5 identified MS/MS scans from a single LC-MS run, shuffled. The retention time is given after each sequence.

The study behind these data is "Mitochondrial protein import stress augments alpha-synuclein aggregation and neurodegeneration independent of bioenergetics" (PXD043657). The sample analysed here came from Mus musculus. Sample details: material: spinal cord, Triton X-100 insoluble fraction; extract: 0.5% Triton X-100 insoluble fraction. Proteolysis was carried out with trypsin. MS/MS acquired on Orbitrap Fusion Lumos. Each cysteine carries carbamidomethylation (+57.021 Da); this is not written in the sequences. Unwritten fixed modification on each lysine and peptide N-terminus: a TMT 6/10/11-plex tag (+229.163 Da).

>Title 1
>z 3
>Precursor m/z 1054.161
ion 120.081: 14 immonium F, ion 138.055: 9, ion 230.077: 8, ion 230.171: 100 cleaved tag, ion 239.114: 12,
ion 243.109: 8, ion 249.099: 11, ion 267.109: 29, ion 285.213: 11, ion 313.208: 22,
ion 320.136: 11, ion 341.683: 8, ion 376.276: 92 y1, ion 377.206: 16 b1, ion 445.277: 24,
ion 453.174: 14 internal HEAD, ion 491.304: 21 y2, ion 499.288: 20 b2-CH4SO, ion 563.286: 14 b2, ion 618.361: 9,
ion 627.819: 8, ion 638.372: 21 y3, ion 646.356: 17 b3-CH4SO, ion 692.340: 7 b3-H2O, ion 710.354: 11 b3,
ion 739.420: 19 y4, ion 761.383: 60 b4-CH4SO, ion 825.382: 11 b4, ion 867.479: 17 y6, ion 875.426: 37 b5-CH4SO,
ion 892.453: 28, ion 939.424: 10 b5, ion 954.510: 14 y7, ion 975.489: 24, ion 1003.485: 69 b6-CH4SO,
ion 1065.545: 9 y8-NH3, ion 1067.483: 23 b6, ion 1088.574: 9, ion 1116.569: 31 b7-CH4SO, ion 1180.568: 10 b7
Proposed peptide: M[+15.9949]WFDNQIHEADTTEDQSGATFDK, 98%
RT (min): 93.7

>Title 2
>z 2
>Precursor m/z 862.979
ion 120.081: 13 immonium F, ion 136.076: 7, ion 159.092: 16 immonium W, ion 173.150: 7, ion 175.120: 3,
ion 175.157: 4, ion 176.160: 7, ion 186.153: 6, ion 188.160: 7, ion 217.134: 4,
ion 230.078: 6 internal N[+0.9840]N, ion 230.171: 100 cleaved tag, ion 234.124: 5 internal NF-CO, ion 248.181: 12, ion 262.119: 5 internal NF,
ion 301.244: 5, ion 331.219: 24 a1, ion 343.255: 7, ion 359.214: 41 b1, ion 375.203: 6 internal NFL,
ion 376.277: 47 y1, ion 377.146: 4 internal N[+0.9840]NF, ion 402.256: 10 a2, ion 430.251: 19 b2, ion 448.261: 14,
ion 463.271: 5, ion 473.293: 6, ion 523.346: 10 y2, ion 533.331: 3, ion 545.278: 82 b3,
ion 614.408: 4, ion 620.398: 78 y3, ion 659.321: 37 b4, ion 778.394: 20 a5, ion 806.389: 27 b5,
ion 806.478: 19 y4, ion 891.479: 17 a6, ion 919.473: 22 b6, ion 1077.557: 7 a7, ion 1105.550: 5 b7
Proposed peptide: EAN[+0.9840]NFLWPFK, 98%
RT (min): 120.7

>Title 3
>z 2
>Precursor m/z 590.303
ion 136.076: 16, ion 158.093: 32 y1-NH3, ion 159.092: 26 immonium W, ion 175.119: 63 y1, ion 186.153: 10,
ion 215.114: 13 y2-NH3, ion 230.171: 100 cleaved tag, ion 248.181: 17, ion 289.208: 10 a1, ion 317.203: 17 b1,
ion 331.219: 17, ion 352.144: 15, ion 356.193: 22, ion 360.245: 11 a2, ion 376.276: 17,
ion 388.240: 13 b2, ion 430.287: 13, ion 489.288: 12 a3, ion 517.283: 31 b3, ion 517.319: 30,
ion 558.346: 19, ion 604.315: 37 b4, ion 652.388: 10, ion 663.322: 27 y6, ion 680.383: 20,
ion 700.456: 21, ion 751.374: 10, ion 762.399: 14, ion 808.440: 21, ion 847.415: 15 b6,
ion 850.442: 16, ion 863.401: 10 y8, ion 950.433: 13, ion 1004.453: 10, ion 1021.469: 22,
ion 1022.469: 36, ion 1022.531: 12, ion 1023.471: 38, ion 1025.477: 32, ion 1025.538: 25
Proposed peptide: SAESWGTGR, 99%
RT (min): 34.6

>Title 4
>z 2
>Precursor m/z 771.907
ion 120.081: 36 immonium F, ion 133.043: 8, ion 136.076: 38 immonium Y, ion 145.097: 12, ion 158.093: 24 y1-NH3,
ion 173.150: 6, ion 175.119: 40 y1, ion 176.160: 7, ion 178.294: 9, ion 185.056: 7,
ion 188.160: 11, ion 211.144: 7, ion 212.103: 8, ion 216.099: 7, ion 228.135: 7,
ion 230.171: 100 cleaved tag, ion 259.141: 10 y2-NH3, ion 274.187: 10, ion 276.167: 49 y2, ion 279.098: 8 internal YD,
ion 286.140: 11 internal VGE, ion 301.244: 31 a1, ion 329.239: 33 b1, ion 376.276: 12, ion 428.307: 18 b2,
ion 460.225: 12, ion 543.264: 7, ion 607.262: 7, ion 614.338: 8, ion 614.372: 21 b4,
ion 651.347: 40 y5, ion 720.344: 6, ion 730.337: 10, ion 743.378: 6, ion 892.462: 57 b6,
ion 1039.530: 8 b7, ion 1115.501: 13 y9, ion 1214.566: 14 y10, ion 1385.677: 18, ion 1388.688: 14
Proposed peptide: VVGEYDFVETR, 99%
RT (min): 91.4

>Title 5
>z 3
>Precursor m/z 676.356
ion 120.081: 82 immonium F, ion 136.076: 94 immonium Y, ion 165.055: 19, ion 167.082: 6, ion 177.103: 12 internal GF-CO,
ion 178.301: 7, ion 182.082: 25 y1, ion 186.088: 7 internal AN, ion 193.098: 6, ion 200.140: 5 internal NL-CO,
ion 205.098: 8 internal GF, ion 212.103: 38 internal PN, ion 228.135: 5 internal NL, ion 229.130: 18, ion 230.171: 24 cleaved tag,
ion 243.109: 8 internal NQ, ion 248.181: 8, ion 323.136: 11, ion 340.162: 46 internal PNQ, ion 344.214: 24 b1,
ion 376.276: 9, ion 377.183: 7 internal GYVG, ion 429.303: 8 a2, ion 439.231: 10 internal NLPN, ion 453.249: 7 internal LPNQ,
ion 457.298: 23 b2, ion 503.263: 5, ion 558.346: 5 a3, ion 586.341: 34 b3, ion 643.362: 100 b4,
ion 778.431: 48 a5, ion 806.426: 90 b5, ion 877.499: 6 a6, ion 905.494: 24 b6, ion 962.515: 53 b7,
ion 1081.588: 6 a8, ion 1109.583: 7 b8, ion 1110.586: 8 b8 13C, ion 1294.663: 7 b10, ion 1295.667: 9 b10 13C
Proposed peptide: NLEGYVGFANLPNQVY, 99%
RT (min): 117.3